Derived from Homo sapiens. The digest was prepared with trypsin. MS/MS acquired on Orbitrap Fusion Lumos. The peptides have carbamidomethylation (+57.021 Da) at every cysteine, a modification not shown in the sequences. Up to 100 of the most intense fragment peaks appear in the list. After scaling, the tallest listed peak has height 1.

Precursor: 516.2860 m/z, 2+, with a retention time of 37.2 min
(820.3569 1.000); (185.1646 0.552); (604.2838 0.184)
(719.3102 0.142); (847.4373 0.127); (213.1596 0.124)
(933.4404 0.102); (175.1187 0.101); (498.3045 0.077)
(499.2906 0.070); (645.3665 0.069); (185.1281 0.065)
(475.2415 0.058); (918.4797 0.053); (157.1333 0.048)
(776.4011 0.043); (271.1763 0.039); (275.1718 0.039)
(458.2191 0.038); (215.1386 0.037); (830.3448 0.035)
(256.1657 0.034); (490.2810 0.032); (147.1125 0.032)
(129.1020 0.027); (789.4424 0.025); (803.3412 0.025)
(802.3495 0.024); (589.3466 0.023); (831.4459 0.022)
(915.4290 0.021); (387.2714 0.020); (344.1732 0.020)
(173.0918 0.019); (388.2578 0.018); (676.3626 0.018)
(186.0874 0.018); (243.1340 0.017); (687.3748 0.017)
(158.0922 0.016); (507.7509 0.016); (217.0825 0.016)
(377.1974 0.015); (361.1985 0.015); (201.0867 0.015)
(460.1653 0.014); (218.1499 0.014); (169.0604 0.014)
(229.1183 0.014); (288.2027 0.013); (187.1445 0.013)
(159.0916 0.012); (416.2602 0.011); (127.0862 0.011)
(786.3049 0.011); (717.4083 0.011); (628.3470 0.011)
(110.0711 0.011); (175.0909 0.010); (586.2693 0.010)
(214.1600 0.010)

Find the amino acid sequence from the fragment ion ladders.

Given a precursor m/z of 516.2860 and a charge of 2+, the neutral mass equals 1030.557 Da.

Here is the y series, read from the C-terminus and starting from water plus a proton (19.018):
y1 175.1187: +156.1009 = R
y2 288.2027: +113.0840 = L/I
y3 416.2602: +128.0575 = Q
y5 645.3665: +229.1063 = a gap, perhaps Q + T
y6 776.4011: +131.0346 = M
y7 847.4373: +71.0362 = A
y8 918.4797: +71.0424 = A
From the end of the y ladder to the whole peptide (MH+): 113.09 = L/I

b ladder as read from the N-terminus, with a proton (1.007) as the base:
b2 185.1281: +184.1208 = a gap, perhaps A + L/I
b3 256.1657: +71.0376 = A

That gives LAAM[229.1063]QLR; these steps do not settle the rest. L stands for leucine or isoleucine, which have the same mass.

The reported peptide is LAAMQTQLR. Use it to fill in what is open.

229.1063 = QT (calculated 229.106)
The peptide's calculated mass is 1030.559 Da.

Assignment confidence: 0.99
Assignments: a2 = 157.1333 | y1-NH3 = 158.0922 | y1 = 175.1187 | b2 = 185.1281 | b3 = 256.1657 | y2-NH3 = 271.1763 | y2 = 288.2027 | y3 = 416.2602 | y5 = 645.3665 | y6 = 776.4011 | y7 = 847.4373 | y8 = 918.4797
Probable co-eluting peptide: VITDENWR [z=2] - b2 = 213.1596 | y2 = 361.1985 | y3 = 475.2415 | y4 = 604.2838 | y5 = 719.3102 | y6 = 820.3569 | y7 = 933.4404